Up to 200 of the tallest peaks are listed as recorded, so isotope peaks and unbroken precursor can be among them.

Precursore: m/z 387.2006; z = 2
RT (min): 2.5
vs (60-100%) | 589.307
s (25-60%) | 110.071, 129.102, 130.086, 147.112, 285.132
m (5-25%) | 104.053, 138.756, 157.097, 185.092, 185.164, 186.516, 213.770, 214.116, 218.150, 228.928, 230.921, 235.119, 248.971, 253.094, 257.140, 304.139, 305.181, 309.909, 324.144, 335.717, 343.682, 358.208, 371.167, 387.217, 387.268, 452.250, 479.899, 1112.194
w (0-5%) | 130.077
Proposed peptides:
- SPHFSAK: 99%
Modified residues: none
Molecular formula: C35H52N10O10
Precursor mass error: -0.2 ppm
Cleavages seen: 6 of 6
Stretches of unproven order: none
Marked peaks:
147.11 y1
218.15 y2
305.18 y3
452.25 y4
589.31 y5
343.68 y6^2+
185.09 b2
129.10 y1-H2O
130.09 y1-NH3
304.14 b3-H2O
157.10 a2
235.12 internal PH
257.14 internal HF-CO
285.13 internal HF
110.07 immonium H

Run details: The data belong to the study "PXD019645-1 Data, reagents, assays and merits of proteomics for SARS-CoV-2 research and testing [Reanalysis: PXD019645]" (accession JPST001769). The data also served to build spectral libraries for DIA and PRM assays of SARS-CoV-2 proteins. Cell line proteomes, likely fractionated for deep coverage and in part stable isotope labelled; LC-MS/MS on Orbitrap Fusion Lumos; reprocessed with MaxQuant. Proteins were subjected to digestion with trypsin. Acquired on Orbitrap Fusion Lumos.